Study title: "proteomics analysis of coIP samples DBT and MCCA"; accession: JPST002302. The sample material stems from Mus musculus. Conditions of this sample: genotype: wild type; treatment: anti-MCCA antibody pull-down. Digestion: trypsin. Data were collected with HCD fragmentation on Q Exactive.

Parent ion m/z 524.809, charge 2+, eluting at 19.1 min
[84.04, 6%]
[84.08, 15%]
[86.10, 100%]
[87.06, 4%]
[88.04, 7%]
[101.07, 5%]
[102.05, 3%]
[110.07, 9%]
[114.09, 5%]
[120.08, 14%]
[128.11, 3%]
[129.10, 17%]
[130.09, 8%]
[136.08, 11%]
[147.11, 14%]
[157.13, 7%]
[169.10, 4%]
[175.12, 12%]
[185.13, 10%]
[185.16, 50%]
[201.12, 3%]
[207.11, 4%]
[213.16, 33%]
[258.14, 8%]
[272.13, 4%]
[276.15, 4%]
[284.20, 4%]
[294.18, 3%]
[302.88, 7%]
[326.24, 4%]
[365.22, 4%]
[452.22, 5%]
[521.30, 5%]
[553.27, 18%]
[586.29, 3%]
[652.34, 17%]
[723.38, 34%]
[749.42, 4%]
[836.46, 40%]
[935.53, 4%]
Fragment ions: 175.12 y1 +R, 452.22 y3 +YN, 553.27 y4 +T, 652.34 y5 +V, 723.38 y6 +A, 836.46 y7 +I, 935.53 y8 +V, 213.16 b2 +IV, 326.24 b3 +I, 272.13 y2-NH3, 185.16 a2, 157.13 int(IA-CO), 185.13 int(IA), 201.12 int(VT), 284.20 int(VIA), 86.10 imm. L/I, 87.06 imm. N, 136.08 imm. Y
Peptide: IVIAVTYNR
Match probability: 99%
Modifications: none
Calculated mass: 1047.6077 Da
Explained intensity: 71%
Bonds covered: 7 of 8
Source protein: Methylcrotonoyl-CoA carboxylase subunit alpha, mitochondrial (Mccc1, Q99MR8)
Residues: 558-566
Species: Mus musculus